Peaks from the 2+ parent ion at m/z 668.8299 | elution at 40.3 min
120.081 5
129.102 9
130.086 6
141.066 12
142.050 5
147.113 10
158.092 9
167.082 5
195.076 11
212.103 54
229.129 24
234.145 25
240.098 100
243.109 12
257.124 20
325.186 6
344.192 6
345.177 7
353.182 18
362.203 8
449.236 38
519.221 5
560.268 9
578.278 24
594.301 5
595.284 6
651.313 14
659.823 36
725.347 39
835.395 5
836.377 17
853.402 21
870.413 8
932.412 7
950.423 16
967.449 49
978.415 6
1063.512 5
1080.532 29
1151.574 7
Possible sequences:
1. [Carbamidomethyl]-QALNQFESQSK: probable, 85%
2. none of these: outside chance, 15%
Modified residues: carbamidomethylation on the N-terminus | Chemical formula: C56H89N17O21 | Monoisotopic mass: 1335.6419 Da | Error: +2.5 ppm | Matched intensity: 83% | Residues whose order the peaks leave open: none
Annotation:
147.113	y1
234.145	y2
362.203	y3
449.236	y4
578.278	y5
725.347	y6
853.402	y7
967.449	y8
1080.532	y9
1151.574	y10
257.124	b2
129.102	y1-H2O
130.086	y1-NH3
344.192	y3-H2O
345.177	y3-NH3
560.268	y5-H2O
835.395	y7-H2O
836.377	y7-NH3
950.423	y8-NH3
1063.512	y9-NH3
240.098	b2-NH3
353.182	b3-NH3
594.301	b5-H2O
595.284	b5-NH3
870.413	b7-H2O
158.092	a1
229.129	a2
659.823	prec-H2O 2+
243.109	int(NQ)
519.221	int(NQFE)
120.081	F immonium

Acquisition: The sample material stems from Trichoplusia ni. Conditions of this sample: strain: High Five cells; material: purified recombinant human UBR4/KCMF1/CALM1 complex with copurified insect proteins; extract: HisTrap affinity and size-exclusion purification. Proteins were proteolysed with trypsin. These are HCD spectra acquired on Orbitrap Exploris 480.